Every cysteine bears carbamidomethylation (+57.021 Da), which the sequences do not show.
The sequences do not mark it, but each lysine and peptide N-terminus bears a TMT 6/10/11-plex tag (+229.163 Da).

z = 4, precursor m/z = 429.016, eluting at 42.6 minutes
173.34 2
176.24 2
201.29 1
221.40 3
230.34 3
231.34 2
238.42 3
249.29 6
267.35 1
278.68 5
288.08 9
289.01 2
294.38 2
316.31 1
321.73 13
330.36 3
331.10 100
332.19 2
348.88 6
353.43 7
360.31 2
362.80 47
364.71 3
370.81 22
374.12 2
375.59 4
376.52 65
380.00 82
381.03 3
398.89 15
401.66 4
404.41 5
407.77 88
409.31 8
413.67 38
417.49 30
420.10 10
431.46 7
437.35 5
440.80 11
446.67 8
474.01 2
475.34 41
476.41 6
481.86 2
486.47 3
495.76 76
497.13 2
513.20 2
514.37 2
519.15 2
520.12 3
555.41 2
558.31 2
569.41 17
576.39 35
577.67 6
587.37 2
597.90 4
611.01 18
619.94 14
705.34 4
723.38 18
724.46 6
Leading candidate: KHHEFTVK [firm]
Modified residues: only the fixed ones | Calculated mass: 1712.0342 Da | Protein match: 40S ribosomal protein S6 (PAPYR_10162, A0ABQ8UC79) | Location: 184-191 | Residues the ladder does not order: K1-E4
Fragment assignments: 475.34 y2 +VK | 576.39 y3 +T | 723.38 y4 +F | 331.10 b4(3+) | 569.41 b5(2+) +F | 380.00 b5(3+) | 619.94 b6(2+) +T | 413.67 b6(3+) | 446.67 b7(3+) +V | 611.01 b6-H2O(2+) | 376.52 y7(3+) or y1 | 495.76 b4(2+) or y6(2+) | 476.41 y2 M+1

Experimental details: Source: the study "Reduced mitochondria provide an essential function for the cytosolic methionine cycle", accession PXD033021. This sample is of Paratrimastix pyriformis origin. The sample was digested using trypsin. Instrument: Orbitrap Fusion; fragmentation: CID. Expect fragment mass errors of up to 0.5 m/z.